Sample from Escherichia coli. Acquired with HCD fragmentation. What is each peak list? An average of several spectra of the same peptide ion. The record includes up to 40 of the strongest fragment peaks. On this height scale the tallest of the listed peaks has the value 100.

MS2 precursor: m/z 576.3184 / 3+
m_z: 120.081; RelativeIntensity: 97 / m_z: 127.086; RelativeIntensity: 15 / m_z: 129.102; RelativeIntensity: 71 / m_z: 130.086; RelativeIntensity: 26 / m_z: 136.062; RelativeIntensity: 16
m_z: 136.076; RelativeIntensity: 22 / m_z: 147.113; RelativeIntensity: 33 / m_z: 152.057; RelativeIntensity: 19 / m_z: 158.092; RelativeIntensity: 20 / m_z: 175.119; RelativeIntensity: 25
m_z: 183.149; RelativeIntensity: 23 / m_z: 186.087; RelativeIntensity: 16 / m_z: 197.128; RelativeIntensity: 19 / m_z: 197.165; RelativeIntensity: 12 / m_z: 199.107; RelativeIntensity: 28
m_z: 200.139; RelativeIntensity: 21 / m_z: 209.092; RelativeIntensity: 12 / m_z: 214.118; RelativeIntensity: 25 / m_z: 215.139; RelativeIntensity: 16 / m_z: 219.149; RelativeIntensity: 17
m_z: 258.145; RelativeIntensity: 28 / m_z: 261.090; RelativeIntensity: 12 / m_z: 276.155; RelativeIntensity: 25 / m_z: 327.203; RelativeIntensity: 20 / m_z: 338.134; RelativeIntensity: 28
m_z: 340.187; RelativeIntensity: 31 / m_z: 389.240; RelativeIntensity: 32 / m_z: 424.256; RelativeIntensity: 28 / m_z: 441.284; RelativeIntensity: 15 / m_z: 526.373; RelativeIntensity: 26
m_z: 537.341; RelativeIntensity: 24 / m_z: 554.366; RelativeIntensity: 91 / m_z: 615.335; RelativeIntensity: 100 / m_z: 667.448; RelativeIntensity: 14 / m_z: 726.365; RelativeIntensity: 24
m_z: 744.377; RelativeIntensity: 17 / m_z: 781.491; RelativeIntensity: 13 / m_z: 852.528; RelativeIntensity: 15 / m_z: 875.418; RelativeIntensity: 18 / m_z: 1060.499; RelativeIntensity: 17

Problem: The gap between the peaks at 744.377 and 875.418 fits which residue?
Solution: Between the peaks lies a gap of 131.041, matching methionine (M), for which the residue mass is 131.040.

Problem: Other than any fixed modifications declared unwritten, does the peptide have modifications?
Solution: The answer is no.

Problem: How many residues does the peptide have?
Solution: 15 residues long.

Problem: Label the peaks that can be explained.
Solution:
147.113	y1 +K
276.155	y2 +E
389.240	y3 +I
615.335	y5 +PE
744.377	y6 +E
875.418	y7 +M
1060.499	y9 +NA
441.284	b4
554.366	b5 +I
667.448	b6 +I
781.491	b7 +N
852.528	b8 +A
129.102	y1-H2O
130.086	y1-NH3
258.145	y2-H2O
726.365	y6-H2O
424.256	b4-NH3
537.341	b5-NH3
526.373	a5
158.092	int NA-CO
186.087	int NA
214.118	int VN
261.090	int ME
327.203	int VNI
340.187	int PEI

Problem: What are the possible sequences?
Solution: KVVNIINAMEPEIEK
Conf.: 0.99

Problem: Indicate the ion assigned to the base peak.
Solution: m/z 615.335 is identified as y5, representing the last 5 residues (PEIEK), charge 1+.